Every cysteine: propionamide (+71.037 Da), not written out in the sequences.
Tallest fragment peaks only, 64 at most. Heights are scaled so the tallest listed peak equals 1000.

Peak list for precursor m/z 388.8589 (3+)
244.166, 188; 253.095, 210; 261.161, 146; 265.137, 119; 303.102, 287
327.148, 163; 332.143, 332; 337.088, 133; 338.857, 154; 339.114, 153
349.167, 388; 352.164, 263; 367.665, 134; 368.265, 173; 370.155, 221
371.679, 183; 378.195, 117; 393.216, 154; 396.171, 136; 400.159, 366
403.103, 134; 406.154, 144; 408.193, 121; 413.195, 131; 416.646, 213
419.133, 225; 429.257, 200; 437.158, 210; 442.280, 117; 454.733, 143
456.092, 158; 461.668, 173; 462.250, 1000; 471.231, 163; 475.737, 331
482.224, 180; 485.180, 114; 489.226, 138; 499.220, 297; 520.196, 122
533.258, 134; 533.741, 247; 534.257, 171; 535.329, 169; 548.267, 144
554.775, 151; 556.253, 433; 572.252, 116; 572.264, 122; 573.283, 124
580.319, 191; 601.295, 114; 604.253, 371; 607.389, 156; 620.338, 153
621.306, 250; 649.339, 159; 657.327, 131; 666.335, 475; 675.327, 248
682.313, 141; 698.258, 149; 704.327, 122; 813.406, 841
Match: VDHFGFICR
Posterior probability: 0.99
Other possibilities: none in contention
Modified residues: only the fixed ones
Formula: C53H77N15O13S
Monoisotopic mass: 1163.5546 Da
Precursor error: +0.2 ppm
Bonds covered: 7 of 8
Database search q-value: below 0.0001
Precursor neutral mass: 1163.555 Da
Order not shown by the fragments: C8-R9
Assigned peaks: 332.14 [y2-NH3], 349.17 [y2], 352.16 [b3], 400.16 [DHF internal], 462.25 [y3], 475.74 [y7++], 489.23 [HFGF internal], 499.22 [b4], 533.26 [y8++], 556.25 [b5], 666.34 [y5], 813.41 [y6]

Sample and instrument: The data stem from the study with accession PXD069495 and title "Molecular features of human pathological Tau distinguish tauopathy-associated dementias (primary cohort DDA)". The sample was prepared from Homo sapiens. Experimental condition: material: cerebral cortex; clinical group: chronic traumatic encephalopathy; extract: sarkosyl-insoluble fraction. The sample was digested using trypsin. Instrument = timsTOF Pro.